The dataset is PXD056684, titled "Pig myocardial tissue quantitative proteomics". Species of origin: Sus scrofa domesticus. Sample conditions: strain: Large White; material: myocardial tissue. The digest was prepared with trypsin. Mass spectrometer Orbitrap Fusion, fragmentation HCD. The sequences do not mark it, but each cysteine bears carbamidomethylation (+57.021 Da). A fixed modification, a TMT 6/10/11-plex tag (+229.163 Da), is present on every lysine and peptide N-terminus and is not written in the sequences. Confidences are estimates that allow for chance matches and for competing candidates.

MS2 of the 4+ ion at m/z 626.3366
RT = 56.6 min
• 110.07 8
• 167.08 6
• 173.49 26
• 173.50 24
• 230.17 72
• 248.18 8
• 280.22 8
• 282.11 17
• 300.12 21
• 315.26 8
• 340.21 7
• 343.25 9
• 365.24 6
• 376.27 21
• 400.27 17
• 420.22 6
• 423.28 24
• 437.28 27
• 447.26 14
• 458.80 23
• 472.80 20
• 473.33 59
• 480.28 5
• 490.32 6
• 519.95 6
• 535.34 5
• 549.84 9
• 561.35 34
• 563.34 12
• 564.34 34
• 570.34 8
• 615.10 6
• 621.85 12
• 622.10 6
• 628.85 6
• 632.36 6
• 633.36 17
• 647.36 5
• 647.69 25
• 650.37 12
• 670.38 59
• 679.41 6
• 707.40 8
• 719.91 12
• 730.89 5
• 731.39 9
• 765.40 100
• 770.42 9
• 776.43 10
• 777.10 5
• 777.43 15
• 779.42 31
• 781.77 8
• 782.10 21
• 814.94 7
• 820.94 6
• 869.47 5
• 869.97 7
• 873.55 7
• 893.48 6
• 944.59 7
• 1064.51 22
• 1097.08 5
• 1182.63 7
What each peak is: [(376.27, "y1"), (473.33, "y2"), (633.36, "y3"), (770.42, "y4"), (564.34, "y5++"), (621.85, "y6++"), (670.38, "y7++"), (447.26, "y7+++"), (719.91, "y8++"), (480.28, "y8+++"), (777.43, "y9++"), (820.94, "y10++"), (869.47, "y11++"), (343.25, "b1"), (400.27, "b2"), (563.34, "b3"), (650.37, "b4"), (765.40, "b5"), (1064.51, "b8"), (632.36, "b4-H2O"), (315.26, "a1"), (535.34, "a3"), (282.11, "internal SDP-H2O"), (300.12, "internal SDP"), (570.34, "internal PDK"), (707.40, "internal PDKH"), (110.07, "Imm-H"), (230.17, "whole tag"), (869.97, "y11++ 13C")]
First choice: IGYSDPSDVPDKHCPK, 99%
Modifications: only the fixed ones
Molecular formula: C102[13C]12H179N24[15N]3O33S
Calculated monoisotopic mass: 2501.3193 Da
Matched intensity: 59%
Bonds covered: 15 of 15
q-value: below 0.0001
Order not fixed by the main ion series: none